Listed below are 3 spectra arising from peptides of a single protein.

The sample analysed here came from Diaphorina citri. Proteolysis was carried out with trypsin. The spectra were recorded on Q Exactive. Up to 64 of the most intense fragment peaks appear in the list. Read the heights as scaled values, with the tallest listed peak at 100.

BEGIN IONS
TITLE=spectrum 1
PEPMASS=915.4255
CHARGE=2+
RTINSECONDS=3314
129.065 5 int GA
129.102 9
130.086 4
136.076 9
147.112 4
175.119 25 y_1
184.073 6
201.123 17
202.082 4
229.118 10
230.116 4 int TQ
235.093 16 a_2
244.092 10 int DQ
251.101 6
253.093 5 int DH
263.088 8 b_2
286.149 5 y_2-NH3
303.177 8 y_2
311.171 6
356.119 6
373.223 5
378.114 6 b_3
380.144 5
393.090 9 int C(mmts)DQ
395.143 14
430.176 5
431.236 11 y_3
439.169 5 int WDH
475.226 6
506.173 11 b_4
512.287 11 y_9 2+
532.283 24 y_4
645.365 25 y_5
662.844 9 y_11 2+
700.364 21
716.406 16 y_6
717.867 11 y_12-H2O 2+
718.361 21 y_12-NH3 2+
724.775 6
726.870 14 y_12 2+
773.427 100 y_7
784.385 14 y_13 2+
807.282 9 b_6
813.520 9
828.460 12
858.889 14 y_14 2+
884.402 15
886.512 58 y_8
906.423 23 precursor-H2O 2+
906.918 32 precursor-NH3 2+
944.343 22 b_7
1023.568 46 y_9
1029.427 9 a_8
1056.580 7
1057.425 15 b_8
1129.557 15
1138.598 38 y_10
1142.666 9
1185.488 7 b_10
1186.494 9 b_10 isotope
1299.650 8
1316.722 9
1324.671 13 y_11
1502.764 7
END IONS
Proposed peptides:
  IC(mmts)DQWDHLGALTQQR (99%)

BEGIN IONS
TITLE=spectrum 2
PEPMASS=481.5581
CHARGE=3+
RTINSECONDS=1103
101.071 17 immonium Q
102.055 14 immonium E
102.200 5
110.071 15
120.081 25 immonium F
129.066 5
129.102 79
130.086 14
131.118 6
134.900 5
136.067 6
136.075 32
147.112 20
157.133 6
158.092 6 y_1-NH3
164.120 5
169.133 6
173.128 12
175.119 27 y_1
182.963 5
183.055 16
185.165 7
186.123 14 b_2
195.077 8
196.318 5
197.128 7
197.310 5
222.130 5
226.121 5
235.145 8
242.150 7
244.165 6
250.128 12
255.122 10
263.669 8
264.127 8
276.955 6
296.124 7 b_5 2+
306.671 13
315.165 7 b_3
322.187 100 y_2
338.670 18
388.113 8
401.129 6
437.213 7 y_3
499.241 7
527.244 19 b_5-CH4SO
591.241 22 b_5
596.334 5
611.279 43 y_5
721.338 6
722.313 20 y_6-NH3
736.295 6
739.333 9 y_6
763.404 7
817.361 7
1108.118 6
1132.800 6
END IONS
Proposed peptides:
  GKEEM(ox)LQSSDFR (99%)

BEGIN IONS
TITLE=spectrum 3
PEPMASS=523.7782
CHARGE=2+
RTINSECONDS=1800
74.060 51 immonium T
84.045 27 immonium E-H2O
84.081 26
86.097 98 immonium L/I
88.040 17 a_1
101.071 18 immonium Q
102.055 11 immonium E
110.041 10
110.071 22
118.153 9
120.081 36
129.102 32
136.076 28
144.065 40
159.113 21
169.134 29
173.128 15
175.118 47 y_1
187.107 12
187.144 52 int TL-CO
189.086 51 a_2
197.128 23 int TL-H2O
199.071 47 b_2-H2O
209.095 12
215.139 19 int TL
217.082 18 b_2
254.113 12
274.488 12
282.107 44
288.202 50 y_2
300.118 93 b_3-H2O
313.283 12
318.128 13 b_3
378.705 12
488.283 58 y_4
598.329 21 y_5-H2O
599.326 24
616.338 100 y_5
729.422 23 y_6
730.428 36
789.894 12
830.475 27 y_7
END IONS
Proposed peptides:
  DTTLQAELR (99%)

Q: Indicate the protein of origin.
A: Alpha-actinin, sarcomeric (LOC103514051, A0A3Q0J343).

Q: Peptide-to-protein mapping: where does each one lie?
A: GKEEMLQSSDFR (119-130), ICDQWDHLGALTQQR (186-200), DTTLQAELR (322-330).

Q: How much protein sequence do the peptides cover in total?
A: Coverage by residue: 36 of 599 (6%).